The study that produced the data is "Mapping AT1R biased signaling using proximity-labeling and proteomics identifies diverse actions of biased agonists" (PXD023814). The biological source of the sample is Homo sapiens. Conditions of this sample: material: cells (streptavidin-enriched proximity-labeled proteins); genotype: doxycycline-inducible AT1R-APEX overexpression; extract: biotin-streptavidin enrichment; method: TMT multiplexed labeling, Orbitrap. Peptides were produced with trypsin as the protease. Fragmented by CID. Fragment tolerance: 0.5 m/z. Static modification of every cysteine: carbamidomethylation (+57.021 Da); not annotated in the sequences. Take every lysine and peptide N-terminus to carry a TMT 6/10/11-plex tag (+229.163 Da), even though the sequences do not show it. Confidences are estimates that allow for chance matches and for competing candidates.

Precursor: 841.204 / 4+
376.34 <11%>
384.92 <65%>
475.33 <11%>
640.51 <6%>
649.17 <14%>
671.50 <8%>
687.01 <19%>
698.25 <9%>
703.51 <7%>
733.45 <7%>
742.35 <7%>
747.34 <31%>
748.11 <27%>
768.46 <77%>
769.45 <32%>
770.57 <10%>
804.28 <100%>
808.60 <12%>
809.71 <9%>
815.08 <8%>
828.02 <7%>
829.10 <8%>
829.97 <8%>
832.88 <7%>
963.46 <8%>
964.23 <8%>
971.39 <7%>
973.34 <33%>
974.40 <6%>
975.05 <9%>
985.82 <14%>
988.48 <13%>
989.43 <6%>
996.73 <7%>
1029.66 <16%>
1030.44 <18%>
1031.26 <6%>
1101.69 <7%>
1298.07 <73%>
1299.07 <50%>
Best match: VNGEVSHVDIDVLPQIICCSEPPVVK
Probability correct: 0.90
Alternative assignments: -
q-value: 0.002 | Taxon: Homo sapiens | Stretches of unproven order: V1-I10, Q15-I16, C18-E21, P23-V24
What each peak is: 376.34 -> y1 | 384.92 -> y5 2+ | 475.33 -> y2 | 640.51 -> b10 2+ | 671.50 -> y4 | 698.25 -> b11 2+ | 747.34 -> b12 2+ | 768.46 -> y5 | 769.45 -> y5 iso1 | 804.28 -> b13 2+ | 829.97 -> y12 2+ | 973.34 -> b16 2+ | 1029.66 -> b17 2+ | 1298.07 -> b21 2+